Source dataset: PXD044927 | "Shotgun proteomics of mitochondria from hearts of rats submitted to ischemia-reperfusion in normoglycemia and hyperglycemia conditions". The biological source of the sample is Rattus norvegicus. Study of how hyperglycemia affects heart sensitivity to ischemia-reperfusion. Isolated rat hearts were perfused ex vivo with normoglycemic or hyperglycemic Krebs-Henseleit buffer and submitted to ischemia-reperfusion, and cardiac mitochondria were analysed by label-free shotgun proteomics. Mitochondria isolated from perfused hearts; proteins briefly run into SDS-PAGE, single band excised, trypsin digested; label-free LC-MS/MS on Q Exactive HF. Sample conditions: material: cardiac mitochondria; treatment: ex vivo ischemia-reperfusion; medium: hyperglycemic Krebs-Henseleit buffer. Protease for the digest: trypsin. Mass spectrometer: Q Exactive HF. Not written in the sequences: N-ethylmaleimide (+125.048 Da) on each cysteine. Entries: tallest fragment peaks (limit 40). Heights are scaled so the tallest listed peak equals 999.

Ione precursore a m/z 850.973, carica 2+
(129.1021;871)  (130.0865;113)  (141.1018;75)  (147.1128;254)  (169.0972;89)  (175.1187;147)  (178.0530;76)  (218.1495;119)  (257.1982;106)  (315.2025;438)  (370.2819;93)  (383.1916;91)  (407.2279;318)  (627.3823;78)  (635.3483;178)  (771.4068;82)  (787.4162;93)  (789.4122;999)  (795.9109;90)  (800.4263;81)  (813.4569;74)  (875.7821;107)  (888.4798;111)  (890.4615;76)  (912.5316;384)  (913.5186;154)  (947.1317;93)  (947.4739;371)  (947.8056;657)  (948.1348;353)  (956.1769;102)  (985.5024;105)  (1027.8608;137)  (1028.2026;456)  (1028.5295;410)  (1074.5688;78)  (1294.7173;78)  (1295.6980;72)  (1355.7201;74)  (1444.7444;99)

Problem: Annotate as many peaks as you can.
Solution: 789.41 is y7 | 129.10 is y1-H2O | 912.53 is b7 | 407.23 is y3 | 147.11 is y1 | 130.09 is y1-NH3 | 888.48 is y8 | 257.20 is b2 | 1444.74 is y12 | 370.28 is b3 | 383.19 is internal PPST | 771.41 is y7-H2O | 1294.72 is b11 | 627.38 is b5 | 1074.57 is y9 | 813.46 is b6

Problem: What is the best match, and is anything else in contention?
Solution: {"KKIQEWVPPSTPYK": "high"}

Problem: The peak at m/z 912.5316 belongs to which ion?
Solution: The peak at m/z 912.5316 belongs to b7, i.e. the first 7 residues (KKIQEWV), charge 1+.